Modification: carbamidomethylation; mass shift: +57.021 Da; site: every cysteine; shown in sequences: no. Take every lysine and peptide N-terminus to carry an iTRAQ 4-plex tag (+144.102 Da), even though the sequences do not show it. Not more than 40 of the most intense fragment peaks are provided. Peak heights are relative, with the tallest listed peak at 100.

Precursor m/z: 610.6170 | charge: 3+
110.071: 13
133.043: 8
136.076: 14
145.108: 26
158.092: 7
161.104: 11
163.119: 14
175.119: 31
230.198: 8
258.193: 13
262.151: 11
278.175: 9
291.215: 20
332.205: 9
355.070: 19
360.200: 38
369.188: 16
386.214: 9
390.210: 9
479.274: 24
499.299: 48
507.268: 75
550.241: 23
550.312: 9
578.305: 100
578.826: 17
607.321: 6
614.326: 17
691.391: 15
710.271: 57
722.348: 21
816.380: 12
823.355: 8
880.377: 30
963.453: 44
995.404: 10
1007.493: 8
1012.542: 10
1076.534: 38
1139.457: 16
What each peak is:
175.119	y1+
262.151	y2+
390.210	y3+
550.241	y4+
710.271	y5+
823.355	y6+
880.377	y7+
995.404	y8+
1139.457	y10+
360.200	b3+
507.268	b4+
578.305	b5+
691.391	b6+
1007.493	b10+
158.092	y1-NH3+
332.205	a3+
479.274	a4+
550.312	a5+
133.043	imm(C(cam))
145.108	cleaved tag
Candidate sequences:
1) GSAFAIGSDGLCCQSR 99%
Modifications: only the fixed ones
Molecular formula: C71[13C]3H120N23[15N]O26S2
Error: -1.4 ppm
Share of listed intensity explained: 59%
Bond coverage: 12 of 15
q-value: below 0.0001
Observed mass: 1828.829 Da
Order not shown by the fragments: G1-A3, G7-S8

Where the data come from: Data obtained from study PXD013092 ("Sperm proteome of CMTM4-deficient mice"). Sample: Mus musculus. Recorded for this sample: material: sperm; itraq mix: Cmtm4 knockout and wild type. Enzyme used for proteolysis: trypsin. Instrument used: Q Exactive.